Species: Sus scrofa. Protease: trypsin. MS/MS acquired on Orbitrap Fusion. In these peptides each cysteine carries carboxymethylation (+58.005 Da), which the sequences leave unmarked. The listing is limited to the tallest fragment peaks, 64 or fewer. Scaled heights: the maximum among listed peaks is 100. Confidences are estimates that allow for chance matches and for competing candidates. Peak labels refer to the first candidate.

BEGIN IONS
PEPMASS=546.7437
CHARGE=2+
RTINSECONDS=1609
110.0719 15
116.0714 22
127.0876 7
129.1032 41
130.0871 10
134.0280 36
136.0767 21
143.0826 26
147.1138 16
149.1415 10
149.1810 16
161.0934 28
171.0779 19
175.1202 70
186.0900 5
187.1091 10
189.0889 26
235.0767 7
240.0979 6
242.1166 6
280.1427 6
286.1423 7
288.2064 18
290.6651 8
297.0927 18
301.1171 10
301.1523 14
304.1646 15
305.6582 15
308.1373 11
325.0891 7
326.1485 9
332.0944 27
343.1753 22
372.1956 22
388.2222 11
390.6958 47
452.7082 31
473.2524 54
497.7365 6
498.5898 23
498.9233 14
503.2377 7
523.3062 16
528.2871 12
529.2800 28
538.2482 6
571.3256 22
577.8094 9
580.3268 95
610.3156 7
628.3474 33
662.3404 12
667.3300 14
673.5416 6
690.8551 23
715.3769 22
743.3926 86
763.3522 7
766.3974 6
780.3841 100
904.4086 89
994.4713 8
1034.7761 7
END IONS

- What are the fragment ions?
  175.12 y1
523.31 y4
580.33 y5
290.67 y5++
743.39 y6
372.20 y6++
904.41 y7
452.71 y7++
503.24 y8++
189.09 b2
171.08 b2-H2O
332.09 b3-H2O
161.09 a2
136.08 Imm-Y

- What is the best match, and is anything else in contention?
  STCYGGYKR (almost certain, 98%)

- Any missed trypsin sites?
  Missed after K8; count 1.

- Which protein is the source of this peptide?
  Fibrillin-1 (FBN1, Q9TV36), residues 659 to 667; it is shared, with other genes numbering 8.